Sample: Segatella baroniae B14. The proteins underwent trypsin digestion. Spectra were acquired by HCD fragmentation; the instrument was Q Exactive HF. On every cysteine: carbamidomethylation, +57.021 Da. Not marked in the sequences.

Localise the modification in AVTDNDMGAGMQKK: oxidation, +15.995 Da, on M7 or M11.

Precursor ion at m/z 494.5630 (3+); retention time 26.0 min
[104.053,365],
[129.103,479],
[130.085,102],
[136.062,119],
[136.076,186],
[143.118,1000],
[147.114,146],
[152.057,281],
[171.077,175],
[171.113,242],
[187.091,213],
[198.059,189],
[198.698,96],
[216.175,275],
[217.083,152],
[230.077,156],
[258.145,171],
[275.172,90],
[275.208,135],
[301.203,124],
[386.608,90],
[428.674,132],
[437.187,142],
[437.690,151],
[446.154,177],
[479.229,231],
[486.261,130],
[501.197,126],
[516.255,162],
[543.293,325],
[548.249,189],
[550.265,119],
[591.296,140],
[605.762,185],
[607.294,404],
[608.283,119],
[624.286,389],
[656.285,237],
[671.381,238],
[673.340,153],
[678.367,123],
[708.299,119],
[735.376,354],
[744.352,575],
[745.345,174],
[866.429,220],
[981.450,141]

For y6+ at 678.367 and y7+ at 735.376, M11 gives a match and placement on M7 gives none. The site of modification is M11; the peptide is AVTDNDMGAGM[Oxidation]QKK.

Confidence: almost certain
Fragment assignments: imm. M = 104.05, y1-H2O+ = 129.10, y1-NH3+ = 130.09, a2+ = 143.12, y1+ = 147.11, b2+ = 171.11, y2+ = 275.21, internal TDND = 446.15, y10++ = 548.25, y11++ = 605.76, y12-CH4SO++ = 624.29, y12++ = 656.29, y7-CH4SO+ = 671.38, y6+ = 678.37, y7+ = 735.38, y8+ = 866.43, y9+ = 981.45